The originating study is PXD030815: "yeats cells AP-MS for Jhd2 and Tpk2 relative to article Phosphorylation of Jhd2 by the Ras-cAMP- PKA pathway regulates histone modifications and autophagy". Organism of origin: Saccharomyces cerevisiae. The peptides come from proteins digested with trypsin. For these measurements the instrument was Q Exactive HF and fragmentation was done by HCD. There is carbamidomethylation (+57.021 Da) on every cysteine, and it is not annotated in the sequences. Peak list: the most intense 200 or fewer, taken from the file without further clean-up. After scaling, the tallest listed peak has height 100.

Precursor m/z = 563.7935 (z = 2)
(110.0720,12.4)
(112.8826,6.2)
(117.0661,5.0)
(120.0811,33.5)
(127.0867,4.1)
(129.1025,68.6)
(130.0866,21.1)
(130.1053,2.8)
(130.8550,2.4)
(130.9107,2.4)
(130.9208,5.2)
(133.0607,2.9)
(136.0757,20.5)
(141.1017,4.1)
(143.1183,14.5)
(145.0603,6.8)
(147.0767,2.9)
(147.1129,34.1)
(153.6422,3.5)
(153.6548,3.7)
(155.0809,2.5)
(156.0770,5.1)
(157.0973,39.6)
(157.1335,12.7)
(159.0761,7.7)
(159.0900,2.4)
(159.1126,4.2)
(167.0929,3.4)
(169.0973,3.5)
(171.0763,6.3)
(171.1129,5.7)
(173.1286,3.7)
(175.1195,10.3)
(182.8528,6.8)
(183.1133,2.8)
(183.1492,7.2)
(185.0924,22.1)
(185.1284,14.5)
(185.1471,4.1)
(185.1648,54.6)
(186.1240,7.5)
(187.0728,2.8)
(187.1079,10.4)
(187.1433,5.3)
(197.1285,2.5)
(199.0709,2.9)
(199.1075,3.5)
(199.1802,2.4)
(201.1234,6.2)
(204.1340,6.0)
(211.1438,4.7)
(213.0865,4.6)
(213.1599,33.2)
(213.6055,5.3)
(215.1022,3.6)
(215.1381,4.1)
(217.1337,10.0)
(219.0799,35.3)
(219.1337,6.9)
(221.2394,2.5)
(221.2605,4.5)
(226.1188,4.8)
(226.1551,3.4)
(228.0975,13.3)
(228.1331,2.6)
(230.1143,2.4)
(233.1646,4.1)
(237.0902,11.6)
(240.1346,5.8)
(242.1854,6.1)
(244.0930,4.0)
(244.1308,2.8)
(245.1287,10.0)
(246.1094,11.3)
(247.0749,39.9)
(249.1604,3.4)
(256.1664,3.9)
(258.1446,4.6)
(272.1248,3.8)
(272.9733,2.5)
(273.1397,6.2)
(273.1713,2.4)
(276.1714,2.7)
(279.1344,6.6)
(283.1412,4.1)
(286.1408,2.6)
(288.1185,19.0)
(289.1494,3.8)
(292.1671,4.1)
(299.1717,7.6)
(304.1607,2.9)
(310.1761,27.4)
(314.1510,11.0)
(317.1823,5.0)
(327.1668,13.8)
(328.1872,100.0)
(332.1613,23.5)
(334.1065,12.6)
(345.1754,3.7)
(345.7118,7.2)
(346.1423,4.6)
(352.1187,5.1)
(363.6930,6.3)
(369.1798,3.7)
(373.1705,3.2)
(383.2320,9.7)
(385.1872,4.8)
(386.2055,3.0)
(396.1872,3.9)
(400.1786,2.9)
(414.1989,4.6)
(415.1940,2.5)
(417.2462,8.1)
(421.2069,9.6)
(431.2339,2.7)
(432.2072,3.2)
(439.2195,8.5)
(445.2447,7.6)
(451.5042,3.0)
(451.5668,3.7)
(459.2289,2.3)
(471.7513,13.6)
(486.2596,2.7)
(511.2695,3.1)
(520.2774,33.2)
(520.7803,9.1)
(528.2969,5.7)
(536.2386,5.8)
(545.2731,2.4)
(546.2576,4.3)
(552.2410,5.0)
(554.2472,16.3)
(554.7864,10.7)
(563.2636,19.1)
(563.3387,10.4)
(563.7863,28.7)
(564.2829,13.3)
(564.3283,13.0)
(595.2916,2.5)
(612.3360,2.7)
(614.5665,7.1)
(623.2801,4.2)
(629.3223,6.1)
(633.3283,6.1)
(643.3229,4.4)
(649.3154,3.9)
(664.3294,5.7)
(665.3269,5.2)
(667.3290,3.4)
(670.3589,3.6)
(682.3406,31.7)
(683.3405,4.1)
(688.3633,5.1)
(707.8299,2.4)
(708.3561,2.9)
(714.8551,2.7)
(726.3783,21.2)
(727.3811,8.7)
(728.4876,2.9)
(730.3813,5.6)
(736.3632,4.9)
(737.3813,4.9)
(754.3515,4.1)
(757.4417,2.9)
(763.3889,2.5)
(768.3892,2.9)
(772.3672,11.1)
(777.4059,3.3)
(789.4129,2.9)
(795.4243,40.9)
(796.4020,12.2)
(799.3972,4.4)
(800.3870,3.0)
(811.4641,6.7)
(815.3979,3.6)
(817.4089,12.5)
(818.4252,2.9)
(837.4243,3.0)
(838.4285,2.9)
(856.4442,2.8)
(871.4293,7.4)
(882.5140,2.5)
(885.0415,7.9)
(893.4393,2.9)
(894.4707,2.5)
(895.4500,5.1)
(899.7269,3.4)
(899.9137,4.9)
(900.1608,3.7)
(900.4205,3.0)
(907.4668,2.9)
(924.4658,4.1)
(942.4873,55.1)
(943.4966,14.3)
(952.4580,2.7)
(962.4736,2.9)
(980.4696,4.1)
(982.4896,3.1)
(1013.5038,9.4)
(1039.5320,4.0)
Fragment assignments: 147.1129 -> y1, 310.1761 -> y2, 439.2195 -> y3, 554.2472 -> y4, 682.3406 -> y5, 795.4243 -> y6, 942.4873 -> y7, 471.7513 -> y7^2, 520.2774 -> y8^2, 185.0924 -> b2, 332.1613 -> b3, 445.2447 -> b4, 688.3633 -> b6, 817.4089 -> b7, 980.4696 -> b8, 129.1025 -> y1-H2O, 130.0866 -> y1-NH3, 292.1671 -> y2-H2O, 421.2069 -> y3-H2O, 536.2386 -> y4-H2O, 664.3294 -> y5-H2O, 511.2695 -> y8-H2O^2, 314.1510 -> b3-H2O, 670.3589 -> b6-H2O, 799.3972 -> b7-H2O, 800.3870 -> b7-NH3, 157.0973 -> a2, 789.4129 -> a7, 554.7864 -> precursor-H2O^2, 373.1705 -> KDE internal, 486.2596 -> LKDE internal, 730.3813 -> PFLKDE internal, 120.0811 -> F immonium, 136.0757 -> Y immonium, 130.1053 -> y1-H2O+i, 520.7803 -> y8^2+i, 683.3405 -> y5+i, 943.4966 -> y7+i
Sequence: SPFLKDEYK
Chance of being right: 99%
Formula: C53H79N11O16
Error: +1.6 ppm
Bond coverage: 8 of 8
From protein: Elongation factor 1-gamma 1 (CAM1, P29547)
Residues: 198-206
Residues the ladder does not order: none